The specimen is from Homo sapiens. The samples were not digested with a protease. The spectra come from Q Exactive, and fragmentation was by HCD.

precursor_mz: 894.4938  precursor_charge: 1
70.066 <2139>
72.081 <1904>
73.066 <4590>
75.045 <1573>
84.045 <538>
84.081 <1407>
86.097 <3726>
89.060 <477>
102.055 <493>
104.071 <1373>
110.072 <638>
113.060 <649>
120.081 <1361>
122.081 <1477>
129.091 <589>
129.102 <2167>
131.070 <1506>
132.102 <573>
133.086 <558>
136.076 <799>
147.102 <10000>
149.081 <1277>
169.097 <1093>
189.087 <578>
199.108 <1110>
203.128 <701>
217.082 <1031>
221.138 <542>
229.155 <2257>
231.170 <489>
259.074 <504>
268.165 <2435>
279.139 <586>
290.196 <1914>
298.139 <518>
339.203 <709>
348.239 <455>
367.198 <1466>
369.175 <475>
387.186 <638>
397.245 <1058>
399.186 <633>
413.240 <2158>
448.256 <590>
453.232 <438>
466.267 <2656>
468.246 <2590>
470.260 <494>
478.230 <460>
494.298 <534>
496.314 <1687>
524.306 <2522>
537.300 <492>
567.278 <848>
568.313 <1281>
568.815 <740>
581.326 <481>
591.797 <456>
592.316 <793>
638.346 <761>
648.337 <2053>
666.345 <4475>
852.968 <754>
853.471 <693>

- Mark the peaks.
  * 70.066 = Imm-P
* 72.081 = Imm-V
* 84.045 = Imm-E-H2O
* 86.097 = Imm-L/I
* 102.055 = Imm-E
* 132.102 = y1
* 229.155 = y2
* 268.165 = internal PAV
* 298.139 = b3
* 367.198 = internal PTPA
* 399.186 = b4
* 466.267 = internal PTPAV
* 478.230 = b5-H2O
* 496.314 = y5
* 567.278 = b6
* 638.346 = a7
* 648.337 = b7-H2O
* 666.345 = b7

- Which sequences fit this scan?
  AEPTPAVPL - probable

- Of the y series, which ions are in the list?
  y1, y2 and y5.

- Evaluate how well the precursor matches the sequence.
  The m/z should be 894.4931 in theory, so the error is +0.8 ppm.

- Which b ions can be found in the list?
  b3, b4, b6 and b7.

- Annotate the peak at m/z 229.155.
  The annotation at m/z 229.155 is y2, which stands for the last 2 residues (PL), charge 1+.